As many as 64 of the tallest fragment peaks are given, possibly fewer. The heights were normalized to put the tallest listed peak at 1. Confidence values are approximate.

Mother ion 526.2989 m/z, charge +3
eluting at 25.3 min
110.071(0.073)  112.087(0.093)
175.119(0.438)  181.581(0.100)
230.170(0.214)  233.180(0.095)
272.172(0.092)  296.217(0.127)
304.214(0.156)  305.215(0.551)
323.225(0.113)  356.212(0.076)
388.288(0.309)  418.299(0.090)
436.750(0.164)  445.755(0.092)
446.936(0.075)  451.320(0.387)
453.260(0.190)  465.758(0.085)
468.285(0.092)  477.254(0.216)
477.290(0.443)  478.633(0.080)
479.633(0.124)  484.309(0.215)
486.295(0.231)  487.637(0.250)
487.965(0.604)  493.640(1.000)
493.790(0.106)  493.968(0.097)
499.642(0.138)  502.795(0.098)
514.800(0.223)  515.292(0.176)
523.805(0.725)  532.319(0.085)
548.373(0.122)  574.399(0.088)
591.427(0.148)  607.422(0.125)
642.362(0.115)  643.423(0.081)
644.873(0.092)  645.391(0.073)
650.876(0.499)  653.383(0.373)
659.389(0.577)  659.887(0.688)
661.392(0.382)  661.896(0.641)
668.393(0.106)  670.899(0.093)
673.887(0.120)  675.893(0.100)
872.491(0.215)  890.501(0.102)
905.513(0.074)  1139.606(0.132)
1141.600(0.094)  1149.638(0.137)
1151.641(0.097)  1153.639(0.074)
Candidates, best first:
1. [TMTpro]-LRS[Phospho]NDRK[TMTpro]: almost certain
Mods: a TMTpro tag on the N-terminus, phosphorylation on S3 and a TMTpro tag on K7
Share of listed intensity explained: 25%
Cleavages seen: 4 of 6
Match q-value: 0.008
Protein: Proline/serine-rich coiled-coil protein 1 (PSRC1, Q6PGN9)
Organism: Homo sapiens
Residues the ladder does not order: S3-D5
Peak annotations:
imm R-NH3: 112.087
y2++: 304.214
whole tag: 305.215
b1+: 418.299
b5-H3PO4++: 436.750
y1+: 451.320
y5-H3PO4++: 453.260
precursor-H3PO4+++: 493.640
b6-H3PO4++: 514.800
b2+: 574.399
y2+: 607.422
b3-H3PO4+: 643.423
b5-H3PO4+: 872.491
y5-H3PO4+: 905.513

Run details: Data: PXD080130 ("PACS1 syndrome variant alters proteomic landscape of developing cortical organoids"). Derived from Homo sapiens. Experimental condition: material: cortical organoids. Cleaved with trypsin. Instrument = Orbitrap Fusion Lumos; fragmentation = HCD.